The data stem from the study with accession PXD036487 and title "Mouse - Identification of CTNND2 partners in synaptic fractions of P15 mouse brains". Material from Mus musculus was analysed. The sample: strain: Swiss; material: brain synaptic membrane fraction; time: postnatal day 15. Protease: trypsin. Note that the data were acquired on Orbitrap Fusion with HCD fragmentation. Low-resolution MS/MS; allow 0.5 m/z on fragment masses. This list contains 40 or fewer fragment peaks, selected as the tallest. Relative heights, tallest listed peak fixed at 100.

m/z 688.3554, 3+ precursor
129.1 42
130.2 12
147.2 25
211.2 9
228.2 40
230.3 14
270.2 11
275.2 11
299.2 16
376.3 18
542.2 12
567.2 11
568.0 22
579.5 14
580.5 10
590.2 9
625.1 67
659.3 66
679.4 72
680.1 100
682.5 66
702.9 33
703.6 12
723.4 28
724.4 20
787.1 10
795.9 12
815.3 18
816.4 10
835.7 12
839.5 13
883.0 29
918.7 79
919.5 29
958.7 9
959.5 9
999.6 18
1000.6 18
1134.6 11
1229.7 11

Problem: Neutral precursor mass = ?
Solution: Mass (neutral) 2062.044 Da, computed as (m/z − 1.00728) × 3.

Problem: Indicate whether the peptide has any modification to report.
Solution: No modifications to list.

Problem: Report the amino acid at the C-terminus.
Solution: K (lysine).

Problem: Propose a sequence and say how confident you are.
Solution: {"VQASSVKDPVAGHQPGGTAEK": 0.99}

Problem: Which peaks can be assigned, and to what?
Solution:
m/z 129.1: y1-H2O
m/z 147.2: y1
m/z 211.2: b2-NH3
m/z 228.2: b2
m/z 299.2: b3
m/z 542.2: b11^2+
m/z 625.1: y13^2+
m/z 659.3: y7
m/z 702.9: b14^2+
m/z 787.1: y16-H2O^2+
m/z 795.9: y16^2+
m/z 815.3: b8
m/z 816.4: b8 isotope
m/z 839.5: y17^2+
m/z 883.0: y18^2+
m/z 918.7: y19^2+
m/z 1134.6: y12-NH3

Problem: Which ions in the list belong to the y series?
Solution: y1, y7, y13, y16, y17, y18 and y19.

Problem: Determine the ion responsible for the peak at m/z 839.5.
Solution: That peak, m/z 839.5, is y17^2+: the last 17 residues (SVKDPVAGHQPGGTAEK), charge 2+.

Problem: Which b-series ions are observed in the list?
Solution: b2, b3, b8, b11 and b14.